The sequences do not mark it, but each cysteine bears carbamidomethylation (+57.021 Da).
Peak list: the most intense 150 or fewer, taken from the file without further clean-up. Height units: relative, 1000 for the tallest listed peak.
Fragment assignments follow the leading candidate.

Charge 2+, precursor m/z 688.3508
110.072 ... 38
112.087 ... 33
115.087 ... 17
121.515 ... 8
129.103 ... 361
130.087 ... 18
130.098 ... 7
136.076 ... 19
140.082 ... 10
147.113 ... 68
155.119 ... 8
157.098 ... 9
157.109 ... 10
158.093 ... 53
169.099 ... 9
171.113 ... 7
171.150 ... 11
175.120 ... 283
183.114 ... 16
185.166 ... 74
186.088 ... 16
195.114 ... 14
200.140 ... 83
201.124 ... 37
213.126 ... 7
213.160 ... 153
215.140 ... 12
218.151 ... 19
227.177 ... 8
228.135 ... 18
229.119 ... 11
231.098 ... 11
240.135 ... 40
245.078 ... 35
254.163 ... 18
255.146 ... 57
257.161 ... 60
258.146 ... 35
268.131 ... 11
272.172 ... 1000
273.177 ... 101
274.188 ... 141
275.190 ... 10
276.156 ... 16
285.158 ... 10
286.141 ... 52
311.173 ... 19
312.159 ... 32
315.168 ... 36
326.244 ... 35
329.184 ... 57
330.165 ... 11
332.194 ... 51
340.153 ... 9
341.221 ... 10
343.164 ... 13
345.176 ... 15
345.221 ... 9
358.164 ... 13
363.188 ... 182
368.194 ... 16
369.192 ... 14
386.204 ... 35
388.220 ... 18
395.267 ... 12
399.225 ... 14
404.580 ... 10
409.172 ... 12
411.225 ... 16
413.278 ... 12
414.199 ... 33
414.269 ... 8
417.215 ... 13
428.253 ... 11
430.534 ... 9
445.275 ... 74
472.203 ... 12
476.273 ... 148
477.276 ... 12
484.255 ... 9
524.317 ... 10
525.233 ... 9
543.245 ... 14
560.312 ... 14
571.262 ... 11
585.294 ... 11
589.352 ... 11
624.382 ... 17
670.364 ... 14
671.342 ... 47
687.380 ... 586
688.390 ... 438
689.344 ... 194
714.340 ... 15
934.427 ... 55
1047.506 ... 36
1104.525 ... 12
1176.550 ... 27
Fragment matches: 175.120 [y1 +R]; 272.172 [y2 +P]; 484.255 [y4 +PD]; 714.340 [y6 +TE]; 934.427 [y8 +GY]; 1047.506 [y9 +L]; 1176.550 [y10 +E]; 200.140 [b2 +AK]; 329.184 [b3 +E]; 1104.525 [b10]; 157.109 [y1-H2O]; 158.093 [y1-NH3]; 254.163 [y2-H2O]; 255.146 [y2-NH3]; 369.192 [y3-H2O]; 183.114 [b2-NH3]; 311.173 [b3-H2O]; 312.159 [b3-NH3]; 171.113 [LG internal]; 231.098 [TE internal]; 240.135 [KE-H2O internal]; 258.146 [KE internal]; 428.253 [KELG internal]; 112.087 [R-NH3 immonium]; 136.076 [Y immonium]; 273.177 [y2 13C]
Suggested sequence: AKELGYTEPDPR (confidence 0.90)
Modified residues: none
Precursor error: +6.6 ppm
Matched intensity: 37%
Protein's organism: Neurospora crassa
Observed mass: 1374.687 Da

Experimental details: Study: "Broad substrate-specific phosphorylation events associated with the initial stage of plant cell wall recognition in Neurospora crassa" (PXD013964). Sample: Neurospora crassa. Experimental condition: strain: FGSC 2489; genotype: wild type; medium: Vogel's salts, pre-grown on 2% sucrose; treatment: D-xylose; dose: 2 mM; time: 2 minute. Protein digestion was performed with trypsin. Spectrometer: Q Exactive.